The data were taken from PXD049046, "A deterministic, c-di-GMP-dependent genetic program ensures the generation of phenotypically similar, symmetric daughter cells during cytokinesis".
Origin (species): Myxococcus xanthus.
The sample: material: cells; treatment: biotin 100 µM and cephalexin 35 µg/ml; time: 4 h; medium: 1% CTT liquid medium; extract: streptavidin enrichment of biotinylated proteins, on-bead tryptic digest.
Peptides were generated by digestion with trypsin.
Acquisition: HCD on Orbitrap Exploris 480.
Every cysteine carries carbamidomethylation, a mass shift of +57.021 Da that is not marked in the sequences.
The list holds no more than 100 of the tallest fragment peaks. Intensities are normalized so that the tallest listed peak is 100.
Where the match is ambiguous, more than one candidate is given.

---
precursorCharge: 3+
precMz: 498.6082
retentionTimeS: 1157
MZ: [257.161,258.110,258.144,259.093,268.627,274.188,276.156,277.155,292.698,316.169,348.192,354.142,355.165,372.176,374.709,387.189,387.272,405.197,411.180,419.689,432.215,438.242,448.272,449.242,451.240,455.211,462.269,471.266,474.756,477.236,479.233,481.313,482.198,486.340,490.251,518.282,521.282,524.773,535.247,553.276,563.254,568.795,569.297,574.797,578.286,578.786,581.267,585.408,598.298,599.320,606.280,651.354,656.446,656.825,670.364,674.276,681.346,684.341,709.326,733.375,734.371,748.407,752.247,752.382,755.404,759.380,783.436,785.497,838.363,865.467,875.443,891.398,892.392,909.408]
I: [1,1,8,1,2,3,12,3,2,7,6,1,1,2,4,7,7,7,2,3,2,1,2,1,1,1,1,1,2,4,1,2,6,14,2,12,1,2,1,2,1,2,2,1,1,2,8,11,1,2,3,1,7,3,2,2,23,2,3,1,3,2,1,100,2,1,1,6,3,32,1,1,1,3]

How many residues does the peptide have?
Length: 13 residues.

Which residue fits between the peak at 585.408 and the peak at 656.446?
The difference is 71.038, which corresponds to alanine (A), residue mass 71.037.

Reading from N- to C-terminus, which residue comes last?
It is arginine (R).

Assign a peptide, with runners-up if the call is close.
THDQVQEAVVLVR
Probability: 0.99

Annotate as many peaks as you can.
257.161 (y2-NH3), 274.188 (y2), 354.142 (b3), 355.165 (b6++), 387.272 (y3), 411.180 (b7-NH3++), 419.689 (b7++), 448.272 (y8-H2O++), 455.211 (b8++), 482.198 (b4), 486.340 (y4), 553.276 (a5), 563.254 (b5-H2O), 581.267 (b5), 585.408 (y5), 651.354 (b12-H2O++), 656.446 (y6), 709.326 (b6), 785.497 (y7), 838.363 (b7), 891.398 (b8-H2O), 892.392 (b8-NH3), 909.408 (b8)
Likely co-fragmented peptide: MLAYLEEK [z=2] - 276.156 (y2), 316.169 (b3), 405.197 (y3), 479.233 (b4), 518.282 (y4), 681.346 (y5), 752.382 (y6), 865.467 (y7)